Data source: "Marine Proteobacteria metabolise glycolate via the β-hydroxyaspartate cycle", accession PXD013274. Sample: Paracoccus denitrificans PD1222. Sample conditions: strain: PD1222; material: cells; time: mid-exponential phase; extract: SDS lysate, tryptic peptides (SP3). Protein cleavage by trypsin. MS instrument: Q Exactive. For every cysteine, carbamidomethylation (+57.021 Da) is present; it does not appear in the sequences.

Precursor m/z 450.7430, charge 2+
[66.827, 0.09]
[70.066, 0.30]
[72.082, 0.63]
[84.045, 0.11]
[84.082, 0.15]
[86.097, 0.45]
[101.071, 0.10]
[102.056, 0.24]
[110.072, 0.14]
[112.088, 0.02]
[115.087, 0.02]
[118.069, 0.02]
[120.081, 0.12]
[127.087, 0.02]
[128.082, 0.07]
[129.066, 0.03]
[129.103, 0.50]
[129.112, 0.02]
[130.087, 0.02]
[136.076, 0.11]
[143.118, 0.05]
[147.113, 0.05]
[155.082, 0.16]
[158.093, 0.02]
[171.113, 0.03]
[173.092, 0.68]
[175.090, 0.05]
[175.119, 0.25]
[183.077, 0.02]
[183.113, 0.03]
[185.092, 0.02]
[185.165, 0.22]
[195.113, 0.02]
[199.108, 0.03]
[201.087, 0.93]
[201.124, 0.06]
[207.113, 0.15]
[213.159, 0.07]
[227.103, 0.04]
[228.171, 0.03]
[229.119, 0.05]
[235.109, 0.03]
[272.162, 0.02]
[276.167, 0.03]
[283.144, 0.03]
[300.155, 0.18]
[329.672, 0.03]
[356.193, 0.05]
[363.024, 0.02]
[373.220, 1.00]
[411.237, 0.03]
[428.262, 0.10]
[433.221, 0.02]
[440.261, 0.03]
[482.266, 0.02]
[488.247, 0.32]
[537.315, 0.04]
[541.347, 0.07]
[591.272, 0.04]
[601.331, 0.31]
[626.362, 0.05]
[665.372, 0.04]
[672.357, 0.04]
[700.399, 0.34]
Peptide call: AEVIDPTR
P(correct): 0.99
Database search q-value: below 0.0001
Protein match: Transcription elongation factor GreA (greA, A1AZ46)
Protein positions: 72-79
Neutral mass: 899.471 Da
Residues the ladder does not order: A1-E2
Ion assignments: imm. P = 70.066, imm. V = 72.082, imm. E-H2O = 84.045, imm. L/I = 86.097, imm. E = 102.056, imm. R-NH3 = 112.088, imm. R = 129.112, y1-NH3 = 158.093, int PT-CO = 171.113, a2 = 173.092, y1 = 175.119, b2-H2O = 183.077, int VI-CO = 185.165, int PT = 199.108, b2 = 201.087, int EV-CO = 201.124, int VI = 213.159, int EV = 229.119, a3 = 272.162, y2 = 276.167, b3 = 300.155, y3-NH3 = 356.193, y3 = 373.220, y4 = 488.247, y5 = 601.331, y6 = 700.399